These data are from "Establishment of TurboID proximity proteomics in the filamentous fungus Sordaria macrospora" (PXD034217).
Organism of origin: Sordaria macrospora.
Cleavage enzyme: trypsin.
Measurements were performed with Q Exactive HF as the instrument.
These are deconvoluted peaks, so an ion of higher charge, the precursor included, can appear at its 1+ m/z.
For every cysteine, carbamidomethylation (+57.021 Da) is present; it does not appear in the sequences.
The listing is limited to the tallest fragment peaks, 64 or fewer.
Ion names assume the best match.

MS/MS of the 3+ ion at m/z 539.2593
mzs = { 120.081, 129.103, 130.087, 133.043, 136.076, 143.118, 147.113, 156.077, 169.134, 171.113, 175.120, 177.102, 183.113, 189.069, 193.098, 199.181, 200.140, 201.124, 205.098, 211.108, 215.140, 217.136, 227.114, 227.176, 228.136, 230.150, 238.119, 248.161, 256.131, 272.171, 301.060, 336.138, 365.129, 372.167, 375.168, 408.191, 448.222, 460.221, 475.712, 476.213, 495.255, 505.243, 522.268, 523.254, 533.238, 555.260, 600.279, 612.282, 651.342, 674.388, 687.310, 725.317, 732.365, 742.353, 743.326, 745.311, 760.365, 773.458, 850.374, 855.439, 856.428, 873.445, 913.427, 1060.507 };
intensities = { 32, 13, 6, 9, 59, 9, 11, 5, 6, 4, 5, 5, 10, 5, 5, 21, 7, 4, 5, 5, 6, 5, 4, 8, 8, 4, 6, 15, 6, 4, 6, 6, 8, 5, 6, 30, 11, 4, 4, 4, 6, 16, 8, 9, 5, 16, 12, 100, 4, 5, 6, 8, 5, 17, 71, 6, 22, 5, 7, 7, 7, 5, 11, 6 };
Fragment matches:
147.113 → y1
248.161 → y2
408.191 → y3
555.260 → y4
612.282 → y5
743.326 → y6
372.167 → y6²⁺
913.427 → y8
228.136 → b2
760.365 → b8
873.445 → b9
129.103 → y1-H2O
130.087 → y1-NH3
230.150 → y2-H2O
725.317 → y6-H2O
211.108 → b2-NH3
522.268 → b6-H2O
523.254 → b6-NH3
742.353 → b8-H2O
855.439 → b9-H2O
856.428 → b9-NH3
200.140 → a2
732.365 → a8
143.118 → int. GL-CO
171.113 → int. GL
177.102 → int. GF-CO
189.069 → int. MG
205.098 → int. GF
238.119 → int. GPT-H2O
256.131 → int. GPT
336.138 → int. MGF
365.129 → int. GFC
476.213 → int. PTGYG
120.081 → imm(F)
133.043 → imm(C(cam))
136.076 → imm(Y)
Assignment: QVGPTGYGLMGFCTK, 99%
Theoretical neutral mass: 1614.7534 Da
Explained intensity: 74%
Bonds covered: 9 of 14
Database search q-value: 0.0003